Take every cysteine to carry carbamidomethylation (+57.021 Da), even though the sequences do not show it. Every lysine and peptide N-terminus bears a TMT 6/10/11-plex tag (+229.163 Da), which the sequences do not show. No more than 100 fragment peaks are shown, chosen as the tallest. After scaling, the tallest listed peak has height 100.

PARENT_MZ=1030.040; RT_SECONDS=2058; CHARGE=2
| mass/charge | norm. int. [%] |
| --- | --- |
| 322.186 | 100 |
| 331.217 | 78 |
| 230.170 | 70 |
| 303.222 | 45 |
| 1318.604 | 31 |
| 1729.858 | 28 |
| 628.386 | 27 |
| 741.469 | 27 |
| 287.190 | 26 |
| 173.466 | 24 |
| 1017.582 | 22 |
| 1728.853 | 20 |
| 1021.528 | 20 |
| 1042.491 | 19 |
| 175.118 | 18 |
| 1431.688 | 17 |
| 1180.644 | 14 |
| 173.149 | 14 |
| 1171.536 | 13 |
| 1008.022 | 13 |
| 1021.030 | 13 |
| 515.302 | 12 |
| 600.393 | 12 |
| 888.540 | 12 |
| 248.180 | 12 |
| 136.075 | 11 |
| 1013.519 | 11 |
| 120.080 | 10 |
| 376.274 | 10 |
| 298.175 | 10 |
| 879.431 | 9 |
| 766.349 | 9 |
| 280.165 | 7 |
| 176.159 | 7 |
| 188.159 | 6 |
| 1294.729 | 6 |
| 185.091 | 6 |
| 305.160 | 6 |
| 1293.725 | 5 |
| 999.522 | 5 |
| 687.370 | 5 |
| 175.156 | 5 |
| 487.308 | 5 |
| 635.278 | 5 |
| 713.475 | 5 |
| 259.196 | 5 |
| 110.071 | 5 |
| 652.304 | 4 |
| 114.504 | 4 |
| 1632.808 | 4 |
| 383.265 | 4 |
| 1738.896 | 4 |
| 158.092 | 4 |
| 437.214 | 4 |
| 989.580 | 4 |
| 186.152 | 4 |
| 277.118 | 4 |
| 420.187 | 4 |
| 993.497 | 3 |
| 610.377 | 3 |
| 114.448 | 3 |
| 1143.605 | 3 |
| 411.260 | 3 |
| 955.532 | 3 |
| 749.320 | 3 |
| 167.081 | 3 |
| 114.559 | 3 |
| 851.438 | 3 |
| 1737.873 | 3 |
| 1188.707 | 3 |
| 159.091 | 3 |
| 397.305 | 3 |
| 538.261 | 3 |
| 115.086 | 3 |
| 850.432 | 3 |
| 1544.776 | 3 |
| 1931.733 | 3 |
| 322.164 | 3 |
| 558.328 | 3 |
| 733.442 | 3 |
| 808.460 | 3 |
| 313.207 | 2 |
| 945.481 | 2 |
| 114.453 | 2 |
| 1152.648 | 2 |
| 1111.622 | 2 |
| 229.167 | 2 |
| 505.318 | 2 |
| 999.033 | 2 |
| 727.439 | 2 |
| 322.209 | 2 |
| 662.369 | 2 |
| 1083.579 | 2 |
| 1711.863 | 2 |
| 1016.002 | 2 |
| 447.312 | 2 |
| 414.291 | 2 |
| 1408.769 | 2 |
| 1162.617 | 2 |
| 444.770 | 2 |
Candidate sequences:
* TPSLIFEYINNTDFR - confident
Calculated mass: 2058.0625 Da
Backbone bonds with an ion: 13 of 14
Order not shown by the fragments: P2-S3
What each peak is: 175.118 (y1); 322.186 (y2); 437.214 (y3); 538.261 (y4); 652.304 (y5); 766.349 (y6); 879.431 (y7); 1042.491 (y8); 1171.536 (y9); 1318.604 (y10); 1431.688 (y11); 1544.776 (y12); 1728.853 (y14); 331.217 (b1); 515.302 (b3); 628.386 (b4); 741.469 (b5); 888.540 (b6); 1017.582 (b7); 1180.644 (b8); 1293.725 (b9); 1737.873 (b13); 158.092 (y1-NH3); 305.160 (y2-NH3); 420.187 (y3-NH3); 635.278 (y5-NH3); 749.320 (y6-NH3); 610.377 (b4-H2O); 303.222 (a1); 487.308 (a3); 600.393 (a4); 713.475 (a5); 989.580 (a7); 1152.648 (a8); 1021.030 (parent-H2O++); 1021.528 (parent-NH3++); 167.081 (internal PS-H2O); 185.091 (internal PS); 277.118 (internal FE); 280.165 (internal PSL-H2O); 298.175 (internal PSL); 411.260 (internal PSLI); 558.328 (internal PSLIF); 687.370 (internal PSLIFE); 120.080 (imm F); 136.075 (imm Y); 230.170 (tag ion); 1294.729 (b9 isotope); 1729.858 (y14 isotope)

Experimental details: Species sampled: Thermochaetoides thermophila. Experimental condition: strain: CGMCC 3.17990; material: mycelium; medium: CCM medium; time: 3 days growth; temperature: 30, 50 and 55 °C mixed in one TMT set; fraction: 16. Enzymatic digestion was performed using trypsin. Mass spectrometer Q Exactive Plus, fragmentation HCD.